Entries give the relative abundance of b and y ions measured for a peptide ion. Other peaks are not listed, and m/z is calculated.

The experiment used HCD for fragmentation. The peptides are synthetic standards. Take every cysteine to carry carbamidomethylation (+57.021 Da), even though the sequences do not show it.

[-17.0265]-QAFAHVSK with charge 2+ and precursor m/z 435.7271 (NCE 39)
147.113=6201 [y1] / 183.076=2600 [b2] / 234.145=9999 [y2] / 235.640=3300 [y4(2+)] / 271.158=1899 [y5(2+)]
330.145=3798 [b3] / 333.213=7001 [y3] / 344.692=900 [y6(2+)] / 380.211=200 [y7(2+)] / 401.182=400 [b4]
470.272=4699 [y4] / 538.241=7201 [b5] / 541.309=4799 [y5] / 637.309=900 [b6] / 688.378=600 [y6]
724.341=500 [b7]

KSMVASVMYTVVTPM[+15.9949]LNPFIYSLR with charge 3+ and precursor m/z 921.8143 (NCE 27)
175.119=1142 [y1] / 375.235=857 [y3] / 446.243=571 [b4] / 538.298=1428 [y4] / 549.770=1142 [b10(2+)]
599.304=571 [b11(2+)] / 604.312=1428 [b6] / 651.382=571 [y5] / 683.863=9999 [y11(2+)] / 699.362=2285 [b13(2+)]
703.381=1428 [b7] / 734.387=2571 [y12(2+)] / 834.421=1428 [b8] / 895.504=5429 [y7] / 983.496=571 [b18(2+)]
997.485=1428 [b9] / 1009.547=3142 [y8] / 1098.532=1714 [b10] / 1122.631=1142 [y9] / 1197.601=2856 [b11]
1296.669=1999 [b12] / 1366.719=8568 [y11] / 1397.717=1999 [b13] / 1467.766=1999 [y12] / 1566.835=857 [y13]

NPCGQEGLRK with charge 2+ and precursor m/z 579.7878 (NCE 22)
147.113=700 [y1] / 212.103=500 [b2] / 303.214=400 [y2] / 372.134=800 [b3] / 473.319=1200 [y4]
474.240=6498 [y8(2+)] / 506.735=1100 [b9(2+)] / 522.766=9999 [y9(2+)] / 602.362=400 [y5] / 686.256=700 [b6]
730.421=400 [y6] / 787.442=1600 [y7] / 856.362=400 [b8] / 947.473=900 [y8]

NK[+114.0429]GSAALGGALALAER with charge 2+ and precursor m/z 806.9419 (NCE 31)
175.119=1800 [y1] / 304.162=1500 [y2] / 357.188=6899 [b2] / 375.199=1200 [y3] / 414.210=1400 [b3]
572.279=1400 [b5] / 643.316=1999 [b6] / 749.920=3200 [y15(2+)] / 756.400=3200 [b7] / 800.462=2600 [y8]
857.484=9101 [y9] / 970.568=6601 [y10] / 1041.605=3601 [y11] / 1112.642=4499 [y12] / 1199.674=2300 [y13]
1256.696=9999 [y14]

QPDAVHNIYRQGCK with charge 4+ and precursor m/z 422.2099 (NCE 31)
147.113=2199 [y1] / 226.119=200 [b2] / 307.143=400 [y2] / 364.165=700 [y3] / 392.529=8900 [y9(3+)]
406.198=1999 [y6(2+)] / 425.552=2199 [y10(3+)] / 449.231=1700 [y11(3+)] / 462.740=2800 [y7(2+)] / 487.574=3999 [y12(3+)]
492.223=200 [y4] / 511.251=1000 [b5] / 513.909=1300 [b13(3+)] / 519.754=7900 [b9(2+)] / 588.291=9999 [y9(2+)]
637.825=1899 [y10(2+)] / 648.310=800 [b6] / 673.343=400 [y11(2+)] / 730.857=1500 [y12(2+)] / 811.388=3501 [y6]
924.472=1500 [y7] / 1038.500=1500 [b9]

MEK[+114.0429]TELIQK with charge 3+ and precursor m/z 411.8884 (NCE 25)
147.113=3701 [y1] / 194.631=600 [y3(2+)] / 251.173=1400 [y4(2+)] / 252.118=900 [b3(2+)] / 261.090=3000 [b2]
275.171=4199 [y2] / 302.642=400 [b4(2+)] / 367.163=600 [b5(2+)] / 388.255=8900 [y3] / 487.287=3200 [y7(2+)]
501.340=9999 [y4] / 503.228=800 [b3] / 551.809=1400 [y8(2+)] / 604.276=500 [b4] / 630.382=3100 [y5]
731.430=3000 [y6] / 733.319=1999 [b5] / 846.403=1100 [b6]

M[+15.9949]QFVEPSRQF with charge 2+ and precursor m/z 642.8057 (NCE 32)
166.086=200 [y1] / 276.101=4699 [b2] / 317.669=200 [y5(2+)] / 423.170=4399 [b3] / 450.246=300 [y3]
522.238=700 [b4] / 537.278=300 [y4] / 569.288=200 [y9(2+)] / 634.331=9999 [y5] / 651.281=300 [b5]
763.373=5800 [y6] / 862.442=6201 [y7] / 991.467=200 [b8] / 1009.510=6098 [y8] / 1137.569=400 [y9]

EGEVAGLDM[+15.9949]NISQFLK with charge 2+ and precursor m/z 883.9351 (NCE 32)
147.113=2600 [y1] / 187.071=2400 [b2] / 260.197=2099 [y2] / 316.114=9999 [b3] / 407.265=2700 [y3]
415.182=1400 [b4] / 486.219=1000 [b5] / 535.324=1400 [y4] / 543.241=600 [b6] / 612.818=200 [y10(2+)]
622.356=6699 [y5] / 641.329=300 [y11(2+)] / 656.325=600 [b7] / 676.848=400 [y12(2+)] / 735.440=1400 [y6]
771.352=300 [b8] / 849.483=1999 [y7] / 996.518=1700 [y8] / 1111.545=4199 [y9] / 1224.629=1200 [y10]
1281.651=5600 [y11] / 1352.688=3999 [y12] / 1451.756=300 [y13]

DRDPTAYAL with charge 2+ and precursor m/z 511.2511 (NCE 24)
132.102=3401 [y1] / 203.139=4899 [y2] / 328.654=300 [b6(2+)] / 366.202=700 [y3] / 387.162=300 [b3]
410.185=3601 [b7(2+)] / 445.704=2700 [b8(2+)] / 585.263=600 [b5] / 656.300=7001 [b6] / 819.363=9999 [b7]
890.400=5400 [b8]

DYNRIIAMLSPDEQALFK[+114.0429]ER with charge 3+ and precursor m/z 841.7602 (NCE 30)
175.119=1800 [y1] / 304.162=1999 [y2] / 388.208=300 [b6(2+)] / 423.727=1700 [b7(2+)] / 439.248=300 [y6(2+)]
489.247=1400 [b8(2+)] / 503.277=300 [y7(2+)] / 545.789=600 [b9(2+)] / 546.299=4599 [y3] / 549.242=400 [b4]
567.799=300 [y8(2+)] / 589.305=1100 [b10(2+)] / 662.326=1600 [b5] / 673.839=9101 [y10(2+)] / 693.368=9198 [y4]
717.355=2099 [y11(2+)] / 759.867=400 [b13(2+)] / 775.410=3100 [b6] / 806.452=8100 [y5] / 846.447=6098 [b7]
859.414=1300 [b15(2+)] / 877.489=8398 [y6] / 977.487=8798 [b8] / 1005.548=3300 [y7] / 1090.571=6298 [b9]
1134.590=2099 [y8] / 1177.603=9999 [b10] / 1249.617=1500 [y9] / 1346.670=5600 [y10] / 1389.683=700 [b12]
1433.702=1600 [y11] / 1518.726=700 [b13] / 1546.786=500 [y12]

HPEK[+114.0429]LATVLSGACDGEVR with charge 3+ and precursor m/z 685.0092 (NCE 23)
175.119=600 [y1] / 274.187=300 [y2] / 368.158=400 [y6(2+)] / 460.251=600 [y4] / 475.703=1700 [y9(2+)]
495.772=2600 [b8(2+)] / 532.245=2300 [y10(2+)] / 552.314=3501 [b9(2+)] / 575.278=1000 [y5] / 595.830=1700 [b10(2+)]
624.341=900 [b11(2+)] / 659.859=1300 [b12(2+)] / 719.383=600 [b5] / 735.309=2600 [y6] / 790.421=1000 [b6]
806.346=1999 [y7] / 863.368=6699 [y8] / 909.954=500 [y16(2+)] / 950.400=9999 [y9] / 958.481=500 [y17(2+)]
990.537=1700 [b8] / 1063.484=3100 [y10] / 1103.621=600 [b9] / 1162.552=500 [y11]